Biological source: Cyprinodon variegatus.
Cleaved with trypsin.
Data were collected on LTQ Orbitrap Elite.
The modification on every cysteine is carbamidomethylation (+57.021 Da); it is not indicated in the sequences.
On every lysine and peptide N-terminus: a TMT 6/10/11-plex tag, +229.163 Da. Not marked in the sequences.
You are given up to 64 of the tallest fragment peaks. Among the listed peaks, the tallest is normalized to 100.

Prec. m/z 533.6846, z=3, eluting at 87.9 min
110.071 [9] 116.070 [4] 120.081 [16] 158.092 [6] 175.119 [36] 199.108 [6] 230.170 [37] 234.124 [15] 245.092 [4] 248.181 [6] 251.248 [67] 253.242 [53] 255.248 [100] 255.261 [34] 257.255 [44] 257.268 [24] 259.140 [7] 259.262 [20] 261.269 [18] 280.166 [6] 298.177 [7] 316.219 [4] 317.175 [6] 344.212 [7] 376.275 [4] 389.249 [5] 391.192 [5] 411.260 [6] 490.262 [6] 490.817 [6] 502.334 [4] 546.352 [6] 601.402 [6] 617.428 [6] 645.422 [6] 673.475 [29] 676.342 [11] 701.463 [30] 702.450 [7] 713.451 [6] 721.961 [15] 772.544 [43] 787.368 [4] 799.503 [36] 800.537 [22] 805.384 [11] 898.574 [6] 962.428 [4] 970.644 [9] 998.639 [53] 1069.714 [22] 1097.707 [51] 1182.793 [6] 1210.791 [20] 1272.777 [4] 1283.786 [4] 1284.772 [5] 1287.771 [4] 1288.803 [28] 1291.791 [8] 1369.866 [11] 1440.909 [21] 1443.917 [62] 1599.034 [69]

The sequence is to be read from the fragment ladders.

The precursor at m/z 533.6846 with charge 3+ has a neutral mass of 1598.032 Da.

In the y series, reading runs from the C-terminus and begins at water plus a proton (19.018):
y1 175.119: +156.101 = R
y3 389.249: +214.130 = possibly L/I + T (order not shown)
y4 502.334: +113.085 = L/I
y5 601.402: +99.068 = V
y6 702.450: +101.048 = T
y7 799.503: +97.053 = P
y8 898.574: +99.071 = V
Remaining mass between the last y ion and MH+: 700.47 = possibly K(+229.16) + N, after taking off the terminal +229.16 (order not shown)

b ions: N-terminus first, starting mass one proton (1.007):
b1 344.212: +343.205 = N with the terminal +229.16
b3 800.537: +456.325 = possibly K(+229.16) + V (order not shown)
b5 998.639: +198.102 = possibly P + T (order not shown)
b6 1097.707: +99.068 = V
b7 1210.791: +113.084 = L/I
Delta (MH+ - H2O - last b): 370.24 = a stretch that the mass alone does not identify

b 344.212 plus y 898.574 differs from the neutral mass plus two protons by 357.26 = K(+229.16)

Putting the steps together: NKVPTVL(214.130 Da)R. This is not a full sequence. L = Leu or Ile.

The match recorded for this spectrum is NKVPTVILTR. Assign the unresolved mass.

214.130 = LT (calculated 214.132)
The whole peptide comes to 1598.029 Da, against 1598.032 measured.

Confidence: near certain
Peak labels:
* 175.119 = y1+
* 389.249 = y3+
* 502.334 = y4+
* 601.402 = y5+
* 702.450 = y6+
* 799.503 = y7+
* 898.574 = y8+
* 344.212 = b1+
* 800.537 = b3+
* 998.639 = b5+
* 1097.707 = b6+
* 1210.791 = b7+
* 158.092 = y1-NH3+
* 259.140 = y2-NH3+
* 490.817 = b5-H2O++
* 316.219 = a1+
* 673.475 = a2+
* 772.544 = a3+
* 970.644 = a5+
* 1069.714 = a6+
* 1182.793 = a7+
* 1599.034 = parent+
* 280.166 = internal VPT-H2O
* 298.177 = internal VPT
* 411.260 = internal PTVI
* 230.170 = intact tag